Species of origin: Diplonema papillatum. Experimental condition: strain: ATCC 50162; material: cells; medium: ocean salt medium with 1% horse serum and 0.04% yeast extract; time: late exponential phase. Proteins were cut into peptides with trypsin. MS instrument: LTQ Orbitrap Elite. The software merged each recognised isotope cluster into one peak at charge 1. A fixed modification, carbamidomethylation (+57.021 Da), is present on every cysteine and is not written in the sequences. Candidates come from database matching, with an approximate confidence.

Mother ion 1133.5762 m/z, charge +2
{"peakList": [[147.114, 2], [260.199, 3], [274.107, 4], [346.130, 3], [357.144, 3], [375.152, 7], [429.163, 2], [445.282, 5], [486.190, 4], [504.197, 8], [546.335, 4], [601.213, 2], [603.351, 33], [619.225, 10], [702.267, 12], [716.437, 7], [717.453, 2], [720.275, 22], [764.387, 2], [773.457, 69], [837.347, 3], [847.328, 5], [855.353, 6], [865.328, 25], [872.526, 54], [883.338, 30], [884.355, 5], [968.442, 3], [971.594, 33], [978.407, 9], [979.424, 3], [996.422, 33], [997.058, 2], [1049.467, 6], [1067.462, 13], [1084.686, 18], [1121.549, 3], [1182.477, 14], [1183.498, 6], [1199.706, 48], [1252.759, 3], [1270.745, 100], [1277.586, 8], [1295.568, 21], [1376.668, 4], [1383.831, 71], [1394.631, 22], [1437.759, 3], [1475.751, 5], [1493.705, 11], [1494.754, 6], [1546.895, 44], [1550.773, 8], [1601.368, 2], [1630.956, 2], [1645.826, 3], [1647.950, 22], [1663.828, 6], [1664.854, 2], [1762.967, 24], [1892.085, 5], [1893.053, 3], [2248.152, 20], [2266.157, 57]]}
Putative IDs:
1. SGETEDTYIADLVVGLGTGQIK (very strong, 99%)
Mods: none; Elemental formula: C98H160N24O37; Bonds covered: 18 of 21; Stretches of unproven order: S1-E3, G19-Q20
Peak labels:
m/z 147.114: y1
m/z 260.199: y2
m/z 445.282: y4
m/z 546.335: y5
m/z 603.351: y6
m/z 716.437: y7
m/z 773.457: y8
m/z 872.526: y9
m/z 971.594: y10
m/z 1084.686: y11
m/z 1199.706: y12
m/z 1270.745: y13
m/z 1383.831: y14
m/z 1546.895: y15
m/z 1647.950: y16
m/z 1762.967: y17
m/z 274.107: b3
m/z 375.152: b4
m/z 504.197: b5
m/z 619.225: b6
m/z 720.275: b7
m/z 883.338: b8
m/z 996.422: b9
m/z 1067.462: b10
m/z 1182.477: b11
m/z 1295.568: b12
m/z 1394.631: b13
m/z 1493.705: b14
m/z 1663.828: b16
m/z 357.144: b4-H2O
m/z 486.190: b5-H2O
m/z 601.213: b6-H2O
m/z 702.267: b7-H2O
m/z 865.328: b8-H2O
m/z 978.407: b9-H2O
m/z 1645.826: b16-H2O
m/z 2266.157: parent
m/z 346.130: internal TED